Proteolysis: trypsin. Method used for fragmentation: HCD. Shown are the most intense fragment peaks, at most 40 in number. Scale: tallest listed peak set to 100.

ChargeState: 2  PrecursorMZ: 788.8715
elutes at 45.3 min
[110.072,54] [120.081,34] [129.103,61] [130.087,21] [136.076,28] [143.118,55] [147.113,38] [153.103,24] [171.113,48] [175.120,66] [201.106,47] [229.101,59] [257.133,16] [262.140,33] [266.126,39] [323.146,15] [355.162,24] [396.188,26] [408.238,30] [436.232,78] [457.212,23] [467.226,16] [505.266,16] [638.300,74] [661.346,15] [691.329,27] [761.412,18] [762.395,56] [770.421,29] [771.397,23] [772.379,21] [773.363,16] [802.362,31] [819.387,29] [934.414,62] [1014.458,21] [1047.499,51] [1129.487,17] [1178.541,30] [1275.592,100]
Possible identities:
1. GLMPMIDQGEKDDK | 0.99
Modified residues: none
Formula: C65H109N17O24S2
Cleavages seen: 10 of 13
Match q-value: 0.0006
Peak labels: y11 = 1275.592, y11(2+) = 638.300, y8 = 934.414, y1-18 = 129.103, internal-MP = 229.101, a2 = 143.118, y9 = 1047.499, b2 = 171.113, internal-MP-28 = 201.106, y1 = 147.113, y2 = 262.140, y7-17 = 802.362, y10 = 1178.541, y7 = 819.387, y6 = 691.329, b2-18 = 153.103, internal-PMID = 457.212, y1-17 = 130.087, y4 = 505.266